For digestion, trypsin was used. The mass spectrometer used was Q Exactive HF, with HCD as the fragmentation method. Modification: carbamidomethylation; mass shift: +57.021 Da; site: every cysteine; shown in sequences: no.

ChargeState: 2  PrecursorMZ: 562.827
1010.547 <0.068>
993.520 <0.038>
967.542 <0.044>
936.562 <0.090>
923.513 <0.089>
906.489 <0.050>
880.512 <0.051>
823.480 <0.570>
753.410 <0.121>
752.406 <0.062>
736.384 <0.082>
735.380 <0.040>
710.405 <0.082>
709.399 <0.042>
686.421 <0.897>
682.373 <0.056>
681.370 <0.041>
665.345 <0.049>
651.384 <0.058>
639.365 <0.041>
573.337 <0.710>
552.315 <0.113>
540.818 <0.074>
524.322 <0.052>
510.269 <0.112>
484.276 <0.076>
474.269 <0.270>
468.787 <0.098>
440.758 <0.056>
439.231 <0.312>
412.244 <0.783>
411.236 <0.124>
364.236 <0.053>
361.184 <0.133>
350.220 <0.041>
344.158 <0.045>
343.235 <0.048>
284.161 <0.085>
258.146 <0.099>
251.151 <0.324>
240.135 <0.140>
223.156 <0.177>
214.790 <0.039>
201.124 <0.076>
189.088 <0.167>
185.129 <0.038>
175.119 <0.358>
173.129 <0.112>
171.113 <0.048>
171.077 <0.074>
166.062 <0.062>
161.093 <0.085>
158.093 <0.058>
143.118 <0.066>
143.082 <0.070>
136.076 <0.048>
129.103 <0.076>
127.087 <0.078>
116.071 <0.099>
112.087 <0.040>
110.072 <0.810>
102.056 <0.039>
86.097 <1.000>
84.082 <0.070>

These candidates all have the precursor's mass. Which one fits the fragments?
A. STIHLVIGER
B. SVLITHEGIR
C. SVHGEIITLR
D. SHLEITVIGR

Select A (STIHLVIGER).

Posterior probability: 99%
Peak assignments: 86.10 (immonium L/I), 102.06 (immonium E), 110.07 (immonium H), 112.09 (immonium R-NH3), 143.12 (IG-CO internal), 158.09 (y1-NH3), 161.09 (a2), 171.08 (b2-H2O), 171.11 (IG internal), 175.12 (y1), 189.09 (b2), 223.16 (IH-CO internal), 251.15 (IH internal), 284.16 (b3-H2O), 344.16 (y3-NH3), 350.22 (HLV internal), 361.18 (y3), 364.24 (IHL internal), 411.24 (a4), 412.24 (y7 2+), 439.23 (b4), 468.79 (y8 2+), 474.27 (y4), 524.32 (a5), 552.32 (b5), 573.34 (y5), 651.38 (b6), 686.42 (y6), 823.48 (y7), 936.56 (y8)